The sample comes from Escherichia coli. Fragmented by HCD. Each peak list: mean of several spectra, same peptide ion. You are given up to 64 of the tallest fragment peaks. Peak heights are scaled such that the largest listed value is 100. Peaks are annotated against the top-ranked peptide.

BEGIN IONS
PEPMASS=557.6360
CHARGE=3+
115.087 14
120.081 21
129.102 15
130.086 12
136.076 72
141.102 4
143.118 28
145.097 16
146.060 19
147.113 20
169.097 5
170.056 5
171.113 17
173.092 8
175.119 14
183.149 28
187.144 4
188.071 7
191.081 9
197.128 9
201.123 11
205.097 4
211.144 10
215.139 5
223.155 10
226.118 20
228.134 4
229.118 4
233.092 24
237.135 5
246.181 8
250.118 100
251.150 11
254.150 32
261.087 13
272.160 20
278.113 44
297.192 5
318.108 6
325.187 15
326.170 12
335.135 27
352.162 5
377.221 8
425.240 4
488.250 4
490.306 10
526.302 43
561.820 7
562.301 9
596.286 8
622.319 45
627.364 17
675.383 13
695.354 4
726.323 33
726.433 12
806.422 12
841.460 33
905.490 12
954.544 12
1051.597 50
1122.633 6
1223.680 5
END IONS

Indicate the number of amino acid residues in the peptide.
Number of residues: 15.

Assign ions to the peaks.
129.102 y1-18; 130.086 y1-17; 136.076 imm Y; 141.102 internal AP-28; 143.118 internal GI-28; 145.097 internal TA-28; 147.113 y1; 169.097 internal AP; 171.113 internal GI; 173.092 internal TA; 183.149 internal PI-28; 187.144 internal IT-28; 197.128 internal IT-18; 201.123 internal ID-28; 211.144 internal PI; 215.139 internal IT; 223.155 internal HL-28; 229.118 internal ID; 237.135 internal VH; 246.181 y2; 250.118 a2; 251.150 internal HL; 254.150 internal GIT-18; 261.087 b2-17; 272.160 internal GIT; 278.113 b2; 318.108 b3-17; 326.170 internal PID; 335.135 b3; 352.162 internal DVH; 377.221 y3; 425.240 internal PIDV; 490.306 y4; 526.302 y9^2+; 561.820 y10^2+; 562.301 internal PIDVH; 627.364 y5; 675.383 internal PIDVHL; 726.433 y6; 841.460 y7; 954.544 y8; 1051.597 y9; 1122.633 y10; 1223.680 y11

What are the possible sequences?
NYGITAPIDVHLMVK
Reliability: 99%